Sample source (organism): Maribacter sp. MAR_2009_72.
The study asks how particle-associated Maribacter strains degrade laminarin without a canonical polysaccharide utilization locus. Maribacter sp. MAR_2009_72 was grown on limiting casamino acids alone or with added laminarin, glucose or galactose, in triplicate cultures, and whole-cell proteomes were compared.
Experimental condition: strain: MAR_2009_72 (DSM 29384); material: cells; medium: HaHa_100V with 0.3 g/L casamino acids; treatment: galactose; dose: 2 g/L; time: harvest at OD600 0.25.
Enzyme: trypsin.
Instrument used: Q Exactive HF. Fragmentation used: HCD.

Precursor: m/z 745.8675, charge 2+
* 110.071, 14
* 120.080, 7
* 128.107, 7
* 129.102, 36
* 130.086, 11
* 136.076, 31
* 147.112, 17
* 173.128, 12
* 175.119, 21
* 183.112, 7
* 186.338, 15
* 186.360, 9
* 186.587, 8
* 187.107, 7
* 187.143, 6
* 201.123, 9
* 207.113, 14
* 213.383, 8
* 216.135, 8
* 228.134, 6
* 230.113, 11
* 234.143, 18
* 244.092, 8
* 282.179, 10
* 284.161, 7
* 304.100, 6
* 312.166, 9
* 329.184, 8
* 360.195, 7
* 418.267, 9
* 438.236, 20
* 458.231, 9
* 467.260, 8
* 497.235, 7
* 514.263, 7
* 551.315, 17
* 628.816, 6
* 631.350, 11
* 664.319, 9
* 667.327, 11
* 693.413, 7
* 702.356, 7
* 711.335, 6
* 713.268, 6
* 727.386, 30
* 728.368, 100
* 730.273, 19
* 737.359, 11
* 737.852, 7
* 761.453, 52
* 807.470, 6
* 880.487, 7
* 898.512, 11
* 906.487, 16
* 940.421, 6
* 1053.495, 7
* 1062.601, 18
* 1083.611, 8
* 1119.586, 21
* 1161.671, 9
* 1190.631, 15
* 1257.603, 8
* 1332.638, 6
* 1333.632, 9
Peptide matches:
- YADNEHPIIGFSK | 0.99
Formula: C68H99N17O21
Calculated monoisotopic mass: 1489.7201 Da
Matched intensity: 38%
Bond coverage: 7 of 12
Protein match: Protein-tyrosine-phosphatase (V1I91_09200, A0ABU7ITN7)
Residues: 123-135
Precursor neutral mass: 1489.720 Da
Peaks accounted for:
y_1 147.112
y_2 234.143
y_4 438.236
y_5 551.315
y_7 761.453
y_8 898.512
y_11++ 628.816
b_6 730.273
b_8 940.421
b_9 1053.495
b_11 1257.603
y_1-H2O 129.102
y_1-NH3 130.086
y_2-H2O 216.135
y_8-H2O 880.487
a_2 207.113
p-NH3++ 737.359
H immonium 110.071
F immonium 120.080
Y immonium 136.076